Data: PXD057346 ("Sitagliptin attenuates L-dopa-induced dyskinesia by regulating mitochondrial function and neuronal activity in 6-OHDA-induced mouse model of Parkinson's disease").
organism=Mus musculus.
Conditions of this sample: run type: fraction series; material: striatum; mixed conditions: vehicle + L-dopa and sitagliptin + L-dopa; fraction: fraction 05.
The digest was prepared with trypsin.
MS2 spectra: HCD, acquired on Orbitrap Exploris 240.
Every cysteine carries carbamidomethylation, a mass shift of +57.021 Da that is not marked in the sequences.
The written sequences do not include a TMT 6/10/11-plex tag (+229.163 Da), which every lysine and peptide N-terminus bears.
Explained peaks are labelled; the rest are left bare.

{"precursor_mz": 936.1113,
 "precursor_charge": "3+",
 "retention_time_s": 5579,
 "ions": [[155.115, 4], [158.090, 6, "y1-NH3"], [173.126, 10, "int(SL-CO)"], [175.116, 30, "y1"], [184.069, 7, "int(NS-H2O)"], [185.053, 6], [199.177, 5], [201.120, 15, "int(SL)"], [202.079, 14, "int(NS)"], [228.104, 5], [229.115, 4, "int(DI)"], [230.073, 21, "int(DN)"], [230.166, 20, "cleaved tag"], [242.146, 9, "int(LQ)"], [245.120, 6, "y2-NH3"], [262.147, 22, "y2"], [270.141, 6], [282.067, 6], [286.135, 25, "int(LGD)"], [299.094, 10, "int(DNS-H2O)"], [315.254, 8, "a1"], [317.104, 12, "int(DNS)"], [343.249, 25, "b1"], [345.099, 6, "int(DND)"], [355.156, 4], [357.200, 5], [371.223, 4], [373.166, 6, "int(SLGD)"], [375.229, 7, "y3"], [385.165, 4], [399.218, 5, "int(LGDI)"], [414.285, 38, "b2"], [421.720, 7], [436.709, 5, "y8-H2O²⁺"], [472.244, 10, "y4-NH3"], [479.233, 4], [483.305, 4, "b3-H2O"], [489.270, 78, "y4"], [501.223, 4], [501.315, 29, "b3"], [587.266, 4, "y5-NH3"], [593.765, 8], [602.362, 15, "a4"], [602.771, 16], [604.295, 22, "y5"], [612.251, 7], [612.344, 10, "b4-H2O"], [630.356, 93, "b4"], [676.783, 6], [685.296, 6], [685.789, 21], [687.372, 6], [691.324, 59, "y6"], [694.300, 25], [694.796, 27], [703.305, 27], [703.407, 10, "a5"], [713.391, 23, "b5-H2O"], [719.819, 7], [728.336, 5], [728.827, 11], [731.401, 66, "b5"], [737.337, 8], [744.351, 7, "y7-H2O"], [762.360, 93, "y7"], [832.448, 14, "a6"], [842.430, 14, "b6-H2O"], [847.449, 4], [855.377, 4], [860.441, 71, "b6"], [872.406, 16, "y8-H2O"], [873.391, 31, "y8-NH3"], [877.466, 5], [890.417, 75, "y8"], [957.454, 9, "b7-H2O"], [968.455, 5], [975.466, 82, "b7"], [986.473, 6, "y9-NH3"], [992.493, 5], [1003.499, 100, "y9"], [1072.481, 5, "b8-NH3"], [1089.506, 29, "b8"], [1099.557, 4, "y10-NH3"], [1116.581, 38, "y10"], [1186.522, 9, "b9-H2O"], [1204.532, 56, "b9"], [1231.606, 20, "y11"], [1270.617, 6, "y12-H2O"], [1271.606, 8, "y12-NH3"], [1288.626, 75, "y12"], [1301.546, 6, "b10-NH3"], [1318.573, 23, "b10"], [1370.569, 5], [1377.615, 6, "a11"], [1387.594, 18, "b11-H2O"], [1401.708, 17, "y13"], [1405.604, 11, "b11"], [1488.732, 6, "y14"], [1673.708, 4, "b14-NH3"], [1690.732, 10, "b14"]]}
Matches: {"LASETEDNDNSLGDILQASDNLSR": "99%"}
PTMs: only the fixed ones
Chemical formula: C111[13C]4H189N32[15N]O48
Monoisotopic mass: 2805.3467 Da
Intensity explained: 85%
Source protein: ADP-ribosylation factor-binding protein GGA3 (Gga3, Q8BMI3)
Protein positions: 265-288
Organism: Mus musculus
Neutral mass: 2805.312 Da
Stretches of unproven order: none